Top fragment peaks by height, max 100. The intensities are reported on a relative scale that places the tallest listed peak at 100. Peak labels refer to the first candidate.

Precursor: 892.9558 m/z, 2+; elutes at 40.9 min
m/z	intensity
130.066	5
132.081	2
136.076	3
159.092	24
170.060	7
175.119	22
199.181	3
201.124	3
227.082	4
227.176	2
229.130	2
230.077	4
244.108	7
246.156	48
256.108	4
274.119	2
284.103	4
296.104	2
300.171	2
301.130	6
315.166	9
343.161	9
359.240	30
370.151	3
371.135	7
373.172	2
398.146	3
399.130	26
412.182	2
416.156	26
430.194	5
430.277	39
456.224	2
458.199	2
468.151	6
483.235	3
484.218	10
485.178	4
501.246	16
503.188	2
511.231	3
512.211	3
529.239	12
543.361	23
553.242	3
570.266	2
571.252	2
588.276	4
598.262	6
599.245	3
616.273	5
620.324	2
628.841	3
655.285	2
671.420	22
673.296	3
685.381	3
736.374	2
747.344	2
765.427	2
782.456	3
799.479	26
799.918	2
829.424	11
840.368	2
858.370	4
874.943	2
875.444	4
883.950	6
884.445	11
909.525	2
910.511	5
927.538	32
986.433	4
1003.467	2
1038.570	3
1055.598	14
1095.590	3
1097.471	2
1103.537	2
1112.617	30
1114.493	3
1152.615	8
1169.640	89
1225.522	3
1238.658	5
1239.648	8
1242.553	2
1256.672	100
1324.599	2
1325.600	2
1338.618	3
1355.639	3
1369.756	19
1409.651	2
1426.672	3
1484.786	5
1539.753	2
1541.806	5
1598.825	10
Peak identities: 175.12 -> y1 +R | 246.16 -> y2 +A | 359.24 -> y3 +I | 430.28 -> y4 +A | 543.36 -> y5 +L | 671.42 -> y6 +Q | 799.48 -> y7 +Q | 927.54 -> y8 +Q | 1055.60 -> y9 +Q | 1112.62 -> y10 +G | 1169.64 -> y11 +G | 1256.67 -> y12 +S | 628.84 -> y12^2 | 1369.76 -> y13 +L | 685.38 -> y13^2 | 1484.79 -> y14 +D | 1541.81 -> y15 +G | 1598.83 -> y16 +G | 799.92 -> y16^2 | 244.11 -> b2 +WG | 301.13 -> b3 +G | 416.16 -> b4 +D | 529.24 -> b5 +L | 616.27 -> b6 +S | 673.30 -> b7 +G | 858.37 -> b9 +GQ | 986.43 -> b10 +Q | 1114.49 -> b11 +Q | 1242.55 -> b12 +Q | 1355.64 -> b13 +L | 1426.67 -> b14 +A | 1539.75 -> b15 +I | 229.13 -> y2-NH3 | 782.46 -> y7-NH3 | 910.51 -> y8-NH3 | 1038.57 -> y9-NH3 | 1095.59 -> y10-NH3 | 1152.62 -> y11-NH3 | 1238.66 -> y12-H2O | 1239.65 -> y12-NH3 | 620.32 -> y12-NH3^2 | 398.15 -> b4-H2O | 511.23 -> b5-H2O | 598.26 -> b6-H2O | 655.29 -> b7-H2O | 840.37 -> b9-H2O | 1097.47 -> b11-NH3 | 1225.52 -> b12-NH3 | 1338.62 -> b13-NH3 | 1409.65 -> b14-NH3 | 501.25 -> a5 | 588.28 -> a6 | 883.95 -> prec-H2O^2 | 884.45 -> prec-NH3^2 | 201.12 -> internal LS | 230.08 -> internal GGD | 315.17 -> internal LSGG | 343.16 -> internal GGDL | 373.17 -> internal GDLS | 159.09 -> immonium W
Matches:
1. WGGDLSGGQQQQLAIAR | very strong
Modifications: none
Backbone bonds with an ion: 16 of 16
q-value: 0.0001
Taxon: Synechocystis sp.
Neutral mass: 1783.897 Da

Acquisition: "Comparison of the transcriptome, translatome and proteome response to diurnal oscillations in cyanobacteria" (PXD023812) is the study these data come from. Taxon: Synechocystis sp. PCC 6803 substr. GT-I. The study asks why oscillating transcription under day-night cycles does not translate into oscillating protein levels in cyanobacteria. Synechocystis sp. PCC 6803 was grown in a turbidostat photobioreactor under an artificial sinusoidal day-night light regime and sampled at five diurnal time points in duplicate. The runs are the shotgun proteomics layer of a transcriptome, translatome and proteome comparison. Conditions of this sample: strain: PCC 6803 substrain GT-I; material: cells; medium: BG-11; setting: turbidostat photobioreactor, artificial day-night light regime, 7% CO2. Digestion: trypsin. Tandem mass spectra were obtained on Q Exactive HF by means of HCD fragmentation.